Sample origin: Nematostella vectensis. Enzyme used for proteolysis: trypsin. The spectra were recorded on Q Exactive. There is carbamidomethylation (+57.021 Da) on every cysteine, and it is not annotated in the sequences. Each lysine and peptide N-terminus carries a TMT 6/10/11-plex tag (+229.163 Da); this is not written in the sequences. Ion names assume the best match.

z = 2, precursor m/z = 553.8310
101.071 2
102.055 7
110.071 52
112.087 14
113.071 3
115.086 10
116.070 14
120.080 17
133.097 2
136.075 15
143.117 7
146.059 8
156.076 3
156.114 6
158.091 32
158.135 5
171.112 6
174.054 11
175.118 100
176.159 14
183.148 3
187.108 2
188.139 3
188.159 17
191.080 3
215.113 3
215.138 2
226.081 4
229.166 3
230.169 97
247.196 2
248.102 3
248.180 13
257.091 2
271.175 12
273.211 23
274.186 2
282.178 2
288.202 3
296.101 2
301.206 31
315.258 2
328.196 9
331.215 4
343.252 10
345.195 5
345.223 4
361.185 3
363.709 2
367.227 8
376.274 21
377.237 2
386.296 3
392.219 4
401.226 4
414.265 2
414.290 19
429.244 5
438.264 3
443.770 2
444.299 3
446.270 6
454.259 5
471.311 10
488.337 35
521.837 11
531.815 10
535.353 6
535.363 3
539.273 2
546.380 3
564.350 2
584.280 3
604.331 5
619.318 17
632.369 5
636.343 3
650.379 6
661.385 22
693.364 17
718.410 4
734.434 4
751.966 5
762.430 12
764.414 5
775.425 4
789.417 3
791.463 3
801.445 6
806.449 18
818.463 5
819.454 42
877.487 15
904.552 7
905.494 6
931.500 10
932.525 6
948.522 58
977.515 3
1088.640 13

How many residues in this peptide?
Residues: 8.

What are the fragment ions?
175.118 y1 +R | 288.202 y2 +L | 345.223 y3 +G | 446.270 y4 +T | 636.343 y5 +W(kyn) | 693.364 y6 +G | 806.449 y7 +L | 301.206 b1 +A | 414.290 b2 +L | 471.311 b3 +G | 661.385 b4 +W(kyn) | 762.430 b5 +T | 819.454 b6 +G | 158.091 y1-NH3 | 271.175 y2-NH3 | 328.196 y3-NH3 | 429.244 y4-NH3 | 619.318 y5-NH3 | 789.417 y7-NH3 | 801.445 b6-H2O | 273.211 a1 | 386.296 a2 | 734.434 a5 | 791.463 a6 | 361.185 internal-LGW(kyn) | 112.087 immonium R-NH3 | 230.169 cleaved tag

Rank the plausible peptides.
ALGW(kyn)TGLR (confidence 90%)

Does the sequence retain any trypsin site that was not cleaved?
Missed sites: 0.